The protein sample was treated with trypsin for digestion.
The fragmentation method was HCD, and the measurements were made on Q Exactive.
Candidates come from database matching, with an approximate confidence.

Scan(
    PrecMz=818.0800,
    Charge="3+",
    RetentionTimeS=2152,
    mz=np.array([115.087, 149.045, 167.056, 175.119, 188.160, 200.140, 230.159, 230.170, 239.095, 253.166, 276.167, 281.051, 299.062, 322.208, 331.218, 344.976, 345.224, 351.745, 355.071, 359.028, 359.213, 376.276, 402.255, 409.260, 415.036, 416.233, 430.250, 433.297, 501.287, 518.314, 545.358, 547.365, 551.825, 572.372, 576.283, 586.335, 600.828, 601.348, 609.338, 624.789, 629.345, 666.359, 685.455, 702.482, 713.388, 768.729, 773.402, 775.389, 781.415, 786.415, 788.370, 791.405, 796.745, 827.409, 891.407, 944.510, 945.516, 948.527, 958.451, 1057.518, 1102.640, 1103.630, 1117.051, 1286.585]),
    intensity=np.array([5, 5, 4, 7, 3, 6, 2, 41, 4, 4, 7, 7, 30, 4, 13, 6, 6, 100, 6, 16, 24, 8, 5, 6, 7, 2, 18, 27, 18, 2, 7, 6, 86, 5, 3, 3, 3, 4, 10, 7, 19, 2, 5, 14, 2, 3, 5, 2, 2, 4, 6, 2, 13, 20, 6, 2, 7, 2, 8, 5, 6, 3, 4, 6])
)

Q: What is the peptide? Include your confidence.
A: [TMT6plex]-EAAQM[Oxidation]DMVNDGVEDLRGK[TMT6plex] - almost certain

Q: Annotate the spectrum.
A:
230.170,tag ion
331.218,a1
351.745,y4^2+
359.213,b1
376.276,y1
402.255,a2
409.260,y5^2+
430.250,b2
433.297,y2
501.287,b3
551.825,y8^2+
572.372,y3-NH3
600.828,y9-NH3^2+
601.348,a4
609.338,y9^2+
629.345,b4
666.359,y10^2+
685.455,y4-NH3
702.482,y4
781.415,y12^2+
796.745,p-CH4SO^3+
827.409,b6-CH4SO
891.407,b6
958.451,b7-CH4SO
1057.518,b8-CH4SO
1102.640,y8
1286.585,b10-CH4SO

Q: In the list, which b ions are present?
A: b1, b2, b3, b4 and b6.

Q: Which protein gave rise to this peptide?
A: Glutathione S-transferase P 1 (Gstp1, P19157), residues 86 to 103.